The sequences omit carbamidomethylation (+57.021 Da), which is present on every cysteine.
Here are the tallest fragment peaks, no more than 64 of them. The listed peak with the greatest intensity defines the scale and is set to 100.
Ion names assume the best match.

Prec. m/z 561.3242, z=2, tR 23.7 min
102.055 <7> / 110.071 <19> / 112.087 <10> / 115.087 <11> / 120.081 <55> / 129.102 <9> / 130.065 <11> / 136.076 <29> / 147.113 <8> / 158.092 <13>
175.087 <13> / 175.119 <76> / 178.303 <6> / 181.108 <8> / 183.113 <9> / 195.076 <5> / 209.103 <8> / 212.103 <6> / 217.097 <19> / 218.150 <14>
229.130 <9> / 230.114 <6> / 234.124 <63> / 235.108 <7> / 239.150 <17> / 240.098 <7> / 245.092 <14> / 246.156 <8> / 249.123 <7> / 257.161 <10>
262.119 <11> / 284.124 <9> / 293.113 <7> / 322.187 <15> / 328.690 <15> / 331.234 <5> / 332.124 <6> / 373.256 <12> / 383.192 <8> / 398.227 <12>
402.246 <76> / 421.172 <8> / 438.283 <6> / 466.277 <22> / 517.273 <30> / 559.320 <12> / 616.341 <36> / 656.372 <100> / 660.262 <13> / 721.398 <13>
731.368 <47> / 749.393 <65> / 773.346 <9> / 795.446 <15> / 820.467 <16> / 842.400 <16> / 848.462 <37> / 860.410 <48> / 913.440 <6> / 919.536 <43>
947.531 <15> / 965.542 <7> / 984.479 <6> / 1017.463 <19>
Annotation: 175.119 y1 +R | 373.256 y3 +VV | 559.320 y5 +GE | 656.372 y6 +P | 328.690 y6^2+ | 466.277 b4 | 749.393 b7 +PGE | 848.462 b8 +V | 947.531 b9 +V | 158.092 y1-NH3 | 257.161 y2-NH3 | 795.446 y7-NH3 | 398.227 y7-NH3^2+ | 183.113 a2 | 438.283 a4 | 721.398 a7 | 820.467 a8 | 919.536 a9 | 284.124 internal-PGE | 383.192 internal-PGEV | 102.055 Imm-E | 112.087 Imm-R-NH3
Peptide call: (-17.03)-QVVRPGEVVR
Confidence: near certain
Monoisotopic mass: 1120.6353 Da; Share of listed intensity explained: 42%; Bond coverage: 5 of 9; Source protein: Basement membrane-specific heparan sulfate proteoglycan core protein (O3P69_003490, A0AAW0UMJ9); Neutral mass: 1120.634 Da; Order taken from the database: Q1-R4, G6-E7
Likely co-fragmented peptide: NFEDVDGVAR [z=2] - 246.156 y2 | 262.119 b2 | 402.246 y4 | 517.273 y5 | 616.341 y6 | 731.368 y7 | 860.410 y8

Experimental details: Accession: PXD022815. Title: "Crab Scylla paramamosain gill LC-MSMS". The material is from Scylla paramamosain. The peptides result from digestion with trypsin. Spectra were acquired by HCD fragmentation; the instrument was Orbitrap Fusion Lumos.